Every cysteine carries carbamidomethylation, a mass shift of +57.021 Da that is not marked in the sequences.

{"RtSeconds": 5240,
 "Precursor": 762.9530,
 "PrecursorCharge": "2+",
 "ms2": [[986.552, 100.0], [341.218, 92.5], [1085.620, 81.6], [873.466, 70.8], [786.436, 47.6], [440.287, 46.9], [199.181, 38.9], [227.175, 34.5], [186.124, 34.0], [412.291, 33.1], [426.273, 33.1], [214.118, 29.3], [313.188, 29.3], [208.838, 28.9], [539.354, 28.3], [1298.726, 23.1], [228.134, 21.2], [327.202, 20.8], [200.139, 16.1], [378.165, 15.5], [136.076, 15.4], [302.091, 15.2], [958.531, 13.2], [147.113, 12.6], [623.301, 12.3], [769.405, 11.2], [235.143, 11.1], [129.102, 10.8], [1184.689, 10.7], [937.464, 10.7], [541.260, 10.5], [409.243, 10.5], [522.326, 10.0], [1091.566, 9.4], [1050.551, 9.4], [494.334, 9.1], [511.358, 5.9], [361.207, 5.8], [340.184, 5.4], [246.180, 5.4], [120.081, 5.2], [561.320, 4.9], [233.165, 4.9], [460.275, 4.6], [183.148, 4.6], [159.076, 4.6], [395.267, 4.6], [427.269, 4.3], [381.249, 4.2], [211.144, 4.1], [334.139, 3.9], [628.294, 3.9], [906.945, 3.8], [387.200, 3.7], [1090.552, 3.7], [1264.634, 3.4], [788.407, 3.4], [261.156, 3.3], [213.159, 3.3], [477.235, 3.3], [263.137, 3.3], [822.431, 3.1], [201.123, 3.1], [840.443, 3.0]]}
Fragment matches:
ion	m/z
y1+	147.11
y2+	246.18
y3+	361.21
y4+	460.28
y5+	561.32
y7+	786.44
y8+	873.47
y9+	986.55
y10+	1085.62
y11+	1184.69
y12+	1298.73
b2+	227.18
b3+	341.22
b4+	440.29
b5+	539.35
y1-H2O+	129.10
y7-NH3+	769.41
b5-NH3+	522.33
a2+	199.18
a4+	412.29
a5+	511.36
internal NV-CO	186.12
internal LN-CO	200.14
internal IS	201.12
internal VI	213.16
internal NV	214.12
internal LN	228.13
internal NVV	313.19
internal LNV	327.20
internal LNVV	426.27
internal PQTVD	541.26
Interpretation: ILNVVISPQTVDVK (prob. 0.99)
Mods: none
Elemental formula: C69H121N17O21
Monoisotopic mass: 1523.8923 Da
Bonds covered: 11 of 13
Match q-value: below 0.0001
Taxon: Liquorilactobacillus hordei
Measured neutral mass: 1523.891 Da
Another precursor seems to contribute: YVDVLSNLPEYSK, 2+, precursor 763.89. Ions: b2+ 263.14, b3+ 378.17, b4+ 477.24, y5+ 623.30, y8+ 937.46, y9+ 1050.55, y11+ 1264.63

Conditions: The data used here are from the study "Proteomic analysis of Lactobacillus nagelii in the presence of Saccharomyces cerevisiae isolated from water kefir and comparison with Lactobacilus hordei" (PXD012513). Sample conditions: organism: Liquorilactobacillus hordei; strain: TMW 1.1822; material: whole culture cells; treatment: none (single culture); time: 10 hour; medium: water kefir medium. enzyme=trypsin. Fragment spectra were generated by HCD and measured on Q Exactive HF.